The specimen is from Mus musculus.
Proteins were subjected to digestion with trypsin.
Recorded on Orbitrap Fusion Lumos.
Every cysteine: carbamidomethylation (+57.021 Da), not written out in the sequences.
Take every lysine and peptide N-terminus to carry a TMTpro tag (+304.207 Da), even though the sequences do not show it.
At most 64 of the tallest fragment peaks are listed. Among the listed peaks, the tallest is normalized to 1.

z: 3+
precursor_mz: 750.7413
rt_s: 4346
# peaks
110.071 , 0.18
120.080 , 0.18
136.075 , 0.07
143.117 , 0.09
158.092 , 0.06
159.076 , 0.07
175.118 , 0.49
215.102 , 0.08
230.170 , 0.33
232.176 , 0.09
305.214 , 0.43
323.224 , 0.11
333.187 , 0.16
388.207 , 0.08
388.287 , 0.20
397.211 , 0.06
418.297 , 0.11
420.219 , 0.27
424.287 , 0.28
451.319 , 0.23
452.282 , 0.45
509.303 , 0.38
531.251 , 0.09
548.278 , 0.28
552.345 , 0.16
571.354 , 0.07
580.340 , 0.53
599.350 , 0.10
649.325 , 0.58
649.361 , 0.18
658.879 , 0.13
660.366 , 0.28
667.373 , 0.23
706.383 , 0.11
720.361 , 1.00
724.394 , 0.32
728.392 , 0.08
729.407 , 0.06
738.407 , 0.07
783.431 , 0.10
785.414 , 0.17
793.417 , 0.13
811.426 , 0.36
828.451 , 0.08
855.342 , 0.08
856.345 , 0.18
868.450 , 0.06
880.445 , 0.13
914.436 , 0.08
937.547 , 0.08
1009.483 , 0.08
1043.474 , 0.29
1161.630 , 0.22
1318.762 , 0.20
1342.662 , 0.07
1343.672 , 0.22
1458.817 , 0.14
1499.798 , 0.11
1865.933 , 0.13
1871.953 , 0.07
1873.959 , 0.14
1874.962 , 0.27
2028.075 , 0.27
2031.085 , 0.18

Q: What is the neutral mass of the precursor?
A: 2249.202 Da, found by subtracting 1.00728 from the m/z and multiplying the difference by 3.

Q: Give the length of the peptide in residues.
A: The peptide has 14 residues.

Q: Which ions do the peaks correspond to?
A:
m/z 175.118: y1+
m/z 660.366: y6+
m/z 1318.762: y9+
m/z 452.282: b1+
m/z 599.350: b2+
m/z 728.392: b3+
m/z 785.414: b4+
m/z 158.092: y1-NH3+
m/z 724.394: y10-H2O++
m/z 1458.817: y11-CH4SO+
m/z 868.450: b5-CH4SO+
m/z 914.436: b5-H2O+
m/z 424.287: a1+
m/z 571.354: a2+
m/z 729.407: parent-CH4SO+++
m/z 120.080: immonium F
m/z 305.214: tag ion

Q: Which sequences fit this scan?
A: FFEGM[Oxidation]PEKPSTTVR
Posterior probability: 0.99

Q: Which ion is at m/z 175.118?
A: Identity of m/z 175.118: y1+ - the last residue (R), charge 1+.